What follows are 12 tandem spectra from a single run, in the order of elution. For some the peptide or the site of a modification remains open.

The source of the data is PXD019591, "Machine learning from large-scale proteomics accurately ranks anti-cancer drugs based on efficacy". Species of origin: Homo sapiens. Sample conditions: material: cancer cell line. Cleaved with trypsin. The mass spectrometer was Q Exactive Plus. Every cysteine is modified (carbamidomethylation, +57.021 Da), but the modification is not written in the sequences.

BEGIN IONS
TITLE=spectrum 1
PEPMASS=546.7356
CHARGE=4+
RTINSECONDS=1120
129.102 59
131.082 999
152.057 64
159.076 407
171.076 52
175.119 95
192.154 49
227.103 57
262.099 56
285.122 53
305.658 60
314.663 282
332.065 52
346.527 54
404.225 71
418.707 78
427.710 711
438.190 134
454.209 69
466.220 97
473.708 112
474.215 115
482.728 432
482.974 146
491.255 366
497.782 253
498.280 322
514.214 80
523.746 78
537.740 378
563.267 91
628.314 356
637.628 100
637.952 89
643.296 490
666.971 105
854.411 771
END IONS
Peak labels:
131.082  a2
159.076  b2
175.119  y1
227.103  int PE
305.658  y6-H2O 2+
314.663  y6 2+
404.225  y4
418.707  y8-H2O 2+
427.710  y8 2+
482.728  y9-H2O 2+
491.255  y5
563.267  y15 3+
628.314  y6
854.411  y8
Candidates:
- SAGGGS[Phospho]PHREDAQPEHSASAR (very likely, 90%)
Chemical formula: C83H131N32O36P; Mass error: -0.4 ppm; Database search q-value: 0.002; Protein match: Transcription factor IIIB 90 kDa subunit (BRF1, Q92994); Residues: 548-568; Order not shown by the fragments: S1-A2, G3-S6, P7-Q13, P14-E15, A18-A20

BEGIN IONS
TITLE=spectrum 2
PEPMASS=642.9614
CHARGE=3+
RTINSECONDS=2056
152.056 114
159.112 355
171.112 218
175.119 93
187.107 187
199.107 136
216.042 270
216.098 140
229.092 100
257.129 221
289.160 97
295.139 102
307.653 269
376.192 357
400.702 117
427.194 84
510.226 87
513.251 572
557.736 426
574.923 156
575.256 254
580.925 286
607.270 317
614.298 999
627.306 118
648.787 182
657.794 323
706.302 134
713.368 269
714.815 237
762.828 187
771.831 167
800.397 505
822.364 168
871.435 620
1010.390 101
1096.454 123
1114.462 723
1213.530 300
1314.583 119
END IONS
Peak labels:
159.112  a2
171.112  int PT-CO
175.119  y1
187.107  b2
199.107  int PT
216.042  imm Y(ph)
216.098  int TN
229.092  int NN
257.129  y4 2+
289.160  y2
307.653  y5 2+
376.192  y3
400.702  y7 2+
427.194  int PTNN
513.251  y4
557.736  y9 2+
580.925  y15 3+
607.270  y10 2+
614.298  y5
627.306  int PTNNTV
648.787  y11-H2O 2+
657.794  y11 2+
706.302  y12-NH3 2+
713.368  y6
714.815  y12 2+
762.828  y13-H2O 2+
771.831  y13 2+
800.397  y7
822.364  y14 2+
871.435  y8
1096.454  y9-H2O
1114.462  y9
1213.530  y10
1314.583  y11
Candidates:
- VSPTNNTVY[Phospho]ASVTHSNR (near certain, 99%)
Chemical formula: C77H124N25O31P; Mass error: -0.5 ppm; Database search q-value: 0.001; Protein match: SLAM family member 6 (SLAMF6, Q96DU3); Residues: 277-293; Order not shown by the fragments: V1-S2

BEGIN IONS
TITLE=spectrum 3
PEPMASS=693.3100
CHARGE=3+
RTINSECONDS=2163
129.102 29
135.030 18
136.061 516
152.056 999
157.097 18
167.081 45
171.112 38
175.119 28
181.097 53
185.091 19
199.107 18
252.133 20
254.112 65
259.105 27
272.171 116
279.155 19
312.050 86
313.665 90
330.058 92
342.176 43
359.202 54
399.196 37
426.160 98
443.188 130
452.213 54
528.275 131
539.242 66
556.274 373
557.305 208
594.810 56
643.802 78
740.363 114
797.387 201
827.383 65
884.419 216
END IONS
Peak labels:
157.097  a2
167.081  b2-H2O
171.112  int PT-CO
175.119  y1
181.097  int PT-H2O
185.091  b2
199.107  int PT
254.112  b3-H2O
259.105  int SGN
272.171  y2
279.155  y5 2+
313.665  y6-H3PO4 2+
342.176  y3-NH3
359.202  y3
399.196  y9-H3PO4 2+
426.160  b5-NH3
443.188  b5
528.275  a6
539.242  b6-NH3
556.274  b6
557.305  y5
740.363  b8
797.387  y9-H3PO4
827.383  b9
884.419  y10-H3PO4
Candidates:
- PSSGNIPSSPTASGGGS[Phospho]PTSPR (near certain, 99%)
Chemical formula: C81H133N26O36P; Mass error: -1.5 ppm; Protein match: Bridging integrator 2 (BIN2, Q9UBW5); Residues: 428-449; Order not shown by the fragments: P1-S2, S3-N5, P7-S8, P10-S17, P18-T19

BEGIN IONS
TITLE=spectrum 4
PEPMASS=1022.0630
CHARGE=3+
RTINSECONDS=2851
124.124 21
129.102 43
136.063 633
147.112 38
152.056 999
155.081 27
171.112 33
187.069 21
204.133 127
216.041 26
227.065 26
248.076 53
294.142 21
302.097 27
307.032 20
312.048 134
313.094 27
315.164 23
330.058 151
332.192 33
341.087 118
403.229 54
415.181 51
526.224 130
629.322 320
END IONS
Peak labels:
129.102  y1-H2O
147.112  y1
171.112  b2
204.133  y2
216.041  imm Y(ph)
302.097  int GED
315.164  y6 2+
332.192  y3
403.229  y4
415.181  b4
526.224  y10 2+
629.322  y6
Candidates:
- LGEDPY[Phospho]YTEN[Deamidated]GGGQGYSSGPGT[Phospho]SPEAQGK (long shot, 30%)
- LGEDPYYTENGGGQGYS[Phospho]SGPGTS[Phospho]PEAQGK with an M+1 precursor (long shot, 15%)
- LGEDPYYTENGGGQGYSS[Phospho]GPGTS[Phospho]PEAQGK with an M+1 precursor (long shot, 10%)
- LGEDPYYT[Phospho]ENGGGQGYSSGPGTS[Phospho]PEAQGK with an M+1 precursor (long shot, 5%)

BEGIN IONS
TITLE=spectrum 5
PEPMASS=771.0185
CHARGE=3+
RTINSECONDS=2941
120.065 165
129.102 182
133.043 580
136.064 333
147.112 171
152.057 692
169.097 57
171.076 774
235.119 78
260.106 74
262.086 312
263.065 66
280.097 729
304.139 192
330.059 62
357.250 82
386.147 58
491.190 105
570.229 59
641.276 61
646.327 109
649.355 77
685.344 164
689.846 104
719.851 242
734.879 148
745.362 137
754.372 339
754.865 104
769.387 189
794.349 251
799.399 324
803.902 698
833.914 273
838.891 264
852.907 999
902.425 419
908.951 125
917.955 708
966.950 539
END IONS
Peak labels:
120.065  y1
133.043  imm C(cam)
169.097  b2
235.119  int PH
260.106  int VC
262.086  y2-H2O
280.097  y2
646.327  b12-H3PO4 2+
689.846  b13-H3PO4 2+
754.372  b14-H3PO4 2+
794.349  b14-H2O 2+
803.902  b15-H3PO4 2+
902.425  b16 2+
917.955  b17-H3PO4 2+
966.950  b17 2+
Candidates:
- APS[Phospho]PHVVQENLHSEVVEVCT (likely, 75%)
- APSPHVVQENLHS[Phospho]EVVEVCT (long shot, 15%)
The fragments leave the site open.
Protein match: E3 ubiquitin-protein ligase MYCBP2 (MYCBP2, O75592); Residues: 2918-2937

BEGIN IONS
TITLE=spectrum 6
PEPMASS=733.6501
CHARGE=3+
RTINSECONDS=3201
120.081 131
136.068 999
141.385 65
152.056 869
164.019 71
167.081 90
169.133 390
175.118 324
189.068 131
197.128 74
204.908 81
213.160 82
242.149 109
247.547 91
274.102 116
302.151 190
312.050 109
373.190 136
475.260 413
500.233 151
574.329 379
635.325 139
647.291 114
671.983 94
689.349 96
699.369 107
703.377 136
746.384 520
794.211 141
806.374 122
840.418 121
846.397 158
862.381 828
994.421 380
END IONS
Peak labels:
120.081  imm F
169.133  a2
175.118  y1
197.128  b2
475.260  y5
500.233  b5
574.329  y6
689.349  y7
746.384  y8
846.397  b8
Candidates:
- PVSTDFAQYNS[Phospho]YGDVSGGVR (toss-up, 40%)
- PVSTDFAQY[Phospho]NSYGDVSGGVR (long shot, 30%)
- PVSTDFAQYNSY[Phospho]GDVSGGVR (long shot, 20%)
The fragments leave the site open.
Protein match: Actin-binding LIM protein 1 (ABLIM1, O14639); Residues: 667-686

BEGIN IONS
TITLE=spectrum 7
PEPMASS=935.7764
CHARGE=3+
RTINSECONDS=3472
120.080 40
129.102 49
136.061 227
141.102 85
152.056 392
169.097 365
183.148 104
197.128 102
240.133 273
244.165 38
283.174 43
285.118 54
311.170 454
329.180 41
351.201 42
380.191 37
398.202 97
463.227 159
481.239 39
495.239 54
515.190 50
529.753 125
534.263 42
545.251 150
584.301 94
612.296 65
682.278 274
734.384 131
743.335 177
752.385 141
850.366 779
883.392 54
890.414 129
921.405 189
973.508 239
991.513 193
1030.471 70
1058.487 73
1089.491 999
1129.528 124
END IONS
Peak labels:
120.080  imm F
129.102  y1-H2O
141.102  int AP-CO
169.097  int AP
183.148  a2
197.128  int PV
240.133  int APA
244.165  y2
311.170  int PVN
351.201  b4-H2O
398.202  int PVNS
545.251  y11 2+
584.301  y6-H3PO4
612.296  b6
682.278  y6
743.335  b7
752.385  y8-H3PO4
850.366  y8
921.405  y9
991.513  y11-H3PO4
1058.487  b10-H2O
1089.491  y11
1129.528  b11-H2O
Candidates:
- PISADQMFVSAPVNSTAPAAPAPSSS[Phospho]PK (toss-up, 60%)
- PISADQMFVSAPVNSTAPAAPAPSS[Phospho]SPK (long shot, 20%)
- PISADQMFVSAPVNSTAPAAPAPS[Phospho]SSPK (long shot, 10%)
The fragments leave the site open.
Protein match: Zinc finger protein 592 (ZNF592, Q92610); Residues: 655-682

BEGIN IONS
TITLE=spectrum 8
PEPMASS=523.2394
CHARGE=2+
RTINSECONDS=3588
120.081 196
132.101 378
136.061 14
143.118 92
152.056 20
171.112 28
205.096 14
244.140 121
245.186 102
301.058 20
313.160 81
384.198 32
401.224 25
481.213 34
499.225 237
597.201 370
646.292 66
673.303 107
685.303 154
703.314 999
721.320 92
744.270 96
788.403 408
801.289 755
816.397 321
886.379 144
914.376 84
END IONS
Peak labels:
120.081  imm F
132.101  y1
143.118  int GL-CO
171.112  int GL
205.096  int FG
244.140  b2
245.186  y2
313.160  b3-H3PO4
384.198  b4-H3PO4
499.225  b5-H3PO4
597.201  b5
646.292  b6-H3PO4
703.314  b7-H3PO4
744.270  b6
801.289  b7
816.397  b8-H3PO4
886.379  a8
914.376  b8
Candidates:
- RSS[Phospho]ADFGLL (very likely, 90%)
- RS[Phospho]SADFGLL (long shot, 10%)
The fragments leave the site open.
Chemical formula: C42H69N12O17P; Mass error: +0.1 ppm; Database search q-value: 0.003; Protein match: Exocyst complex component 3-like protein 2 (EXOC3L2, Q2M3D2); Residues: 99-107; Order not shown by the fragments: R1-S2, S3-D5

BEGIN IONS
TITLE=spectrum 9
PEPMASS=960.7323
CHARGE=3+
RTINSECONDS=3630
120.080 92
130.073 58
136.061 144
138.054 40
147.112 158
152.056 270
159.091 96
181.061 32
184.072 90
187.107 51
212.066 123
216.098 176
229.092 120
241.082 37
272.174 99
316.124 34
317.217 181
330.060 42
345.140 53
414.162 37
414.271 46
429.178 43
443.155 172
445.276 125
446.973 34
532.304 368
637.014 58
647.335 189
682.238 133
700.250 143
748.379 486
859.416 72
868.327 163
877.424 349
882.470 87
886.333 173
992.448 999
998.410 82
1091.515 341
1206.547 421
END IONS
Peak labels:
120.080  imm F
147.112  y1
159.091  imm W
212.066  b2-NH3
216.098  int GGT
229.092  b2
316.124  b3
317.217  y3
345.140  int QES
445.276  y5
532.304  y6
647.335  y7
700.250  b8-NH3
748.379  y8
859.416  y9-H2O
877.424  y9
886.333  b9-NH3
992.448  y10
1091.515  y11
1206.547  y12
Candidates:
- NNSDGGTAWIS[Phospho]QESFDVDETDSGAGLK (toss-up, 60%)
- NNSDGGTAWISQES[Phospho]FDVDETDSGAGLK (long shot, 25%)
The fragments leave the site open.
Protein match: DNA fragmentation factor subunit alpha (DFFA, O00273); Residues: 97-123

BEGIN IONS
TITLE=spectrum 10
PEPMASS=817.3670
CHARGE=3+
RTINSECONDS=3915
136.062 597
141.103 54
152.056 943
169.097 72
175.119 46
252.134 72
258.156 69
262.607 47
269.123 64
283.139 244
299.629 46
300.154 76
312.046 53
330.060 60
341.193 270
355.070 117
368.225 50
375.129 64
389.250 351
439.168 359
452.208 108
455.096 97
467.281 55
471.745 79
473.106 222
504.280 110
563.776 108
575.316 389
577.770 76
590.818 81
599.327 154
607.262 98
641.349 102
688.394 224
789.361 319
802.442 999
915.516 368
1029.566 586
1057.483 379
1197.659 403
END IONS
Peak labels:
141.103  int PA-CO
169.097  int PA
175.119  y1
258.156  b2
283.139  int PAN
300.154  int LAD
341.193  b3-H3PO4
389.250  y3
439.168  b3
452.208  b8-H3PO4 2+
504.280  y4
575.316  y5
590.818  y11-NH3 2+
599.327  y11 2+
607.262  b5
688.394  y6
789.361  b7-H3PO4
802.442  y7
915.516  y8
1029.566  y9
1197.659  y11
Candidates:
- TRT[Phospho]PAS[Phospho]INAT[Phospho]PANINLADLTR (very likely, 90%)
Chemical formula: C93H163N30O41P3; Mass error: -0.5 ppm; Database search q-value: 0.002; Protein match: Transcription elongation factor SPT6 (SUPT6H, Q7KZ85); Residues: 1530-1550; Order not shown by the fragments: T1-R2, P4-A5, S6-T10, P11-A12, L19-T20

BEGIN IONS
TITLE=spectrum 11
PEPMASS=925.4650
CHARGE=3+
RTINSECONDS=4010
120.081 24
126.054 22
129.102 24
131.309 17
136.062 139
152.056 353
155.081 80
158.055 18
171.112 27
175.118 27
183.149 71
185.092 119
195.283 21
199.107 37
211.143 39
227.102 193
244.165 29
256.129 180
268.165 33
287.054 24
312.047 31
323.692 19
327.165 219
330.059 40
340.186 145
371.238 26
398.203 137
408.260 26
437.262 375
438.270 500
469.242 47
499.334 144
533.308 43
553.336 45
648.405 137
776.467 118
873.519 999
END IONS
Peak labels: -
Candidates: unidentified

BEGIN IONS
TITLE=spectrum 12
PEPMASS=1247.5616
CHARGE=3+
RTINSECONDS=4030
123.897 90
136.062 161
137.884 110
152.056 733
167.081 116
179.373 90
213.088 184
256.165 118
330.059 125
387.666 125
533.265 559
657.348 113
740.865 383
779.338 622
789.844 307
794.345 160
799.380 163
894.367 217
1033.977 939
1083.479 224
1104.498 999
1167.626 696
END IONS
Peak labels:
213.088  int PD
256.165  b3
533.265  y4
740.865  y13-H3PO4 2+
779.338  y6
789.844  y13 2+
894.367  y7
1083.479  y19-NH3 2+
1104.498  y9
Candidates:
- LAALKDEPQT[Phospho]VPDVPSFGESPPLS[Phospho]PIDMDTQER with an M+1 precursor (long shot, 20%)
- LAALKDEPQTVPDVPSFGES[Phospho]PPLS[Phospho]PIDMDTQER with an M+1 precursor (long shot, 15%)
- LAALKDEPQ[Deamidated]T[Phospho]VPDVPSFGESPPLS[Phospho]PIDMDTQER (long shot, 10%)
- LAALKDEPQTVPDVPS[Phospho]FGESPPLS[Phospho]PIDMDTQER with an M+1 precursor (long shot, 10%)